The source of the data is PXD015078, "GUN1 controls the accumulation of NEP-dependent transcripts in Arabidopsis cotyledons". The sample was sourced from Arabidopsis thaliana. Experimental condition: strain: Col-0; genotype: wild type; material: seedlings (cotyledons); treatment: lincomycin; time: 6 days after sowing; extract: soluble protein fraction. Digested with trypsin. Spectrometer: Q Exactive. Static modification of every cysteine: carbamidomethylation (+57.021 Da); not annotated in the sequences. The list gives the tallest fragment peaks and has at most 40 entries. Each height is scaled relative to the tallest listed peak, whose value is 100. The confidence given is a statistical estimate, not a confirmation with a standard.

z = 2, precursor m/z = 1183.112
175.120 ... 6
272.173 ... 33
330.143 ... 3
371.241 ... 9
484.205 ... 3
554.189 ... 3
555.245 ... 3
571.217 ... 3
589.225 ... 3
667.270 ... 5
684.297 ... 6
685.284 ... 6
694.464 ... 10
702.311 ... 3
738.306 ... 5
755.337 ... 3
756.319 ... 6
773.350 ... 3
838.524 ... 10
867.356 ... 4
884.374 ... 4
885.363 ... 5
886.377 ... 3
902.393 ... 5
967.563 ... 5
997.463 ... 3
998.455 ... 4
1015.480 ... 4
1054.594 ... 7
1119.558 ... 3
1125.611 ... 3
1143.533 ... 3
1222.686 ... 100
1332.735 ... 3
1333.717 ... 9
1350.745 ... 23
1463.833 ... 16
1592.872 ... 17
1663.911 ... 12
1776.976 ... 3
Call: SNQGSDLAELQPASEGSPLLVPR
Estimated probability: 0.99
Fragment ions: 175.120 is y1; 272.173 is y2; 371.241 is y3; 694.464 is y6; 838.524 is y8; 967.563 is y9; 1054.594 is y10; 1222.686 is y12; 1350.745 is y13; 1463.833 is y14; 1592.872 is y15; 1663.911 is y16; 330.143 is b3; 589.225 is b6; 702.311 is b7; 773.350 is b8; 902.393 is b9; 1015.480 is b10; 1143.533 is b11; 1332.735 is y13-H2O; 1333.717 is y13-NH3; 571.217 is b6-H2O; 684.297 is b7-H2O; 685.284 is b7-NH3; 755.337 is b8-H2O; 756.319 is b8-NH3; 884.374 is b9-H2O; 885.363 is b9-NH3; 997.463 is b10-H2O; 998.455 is b10-NH3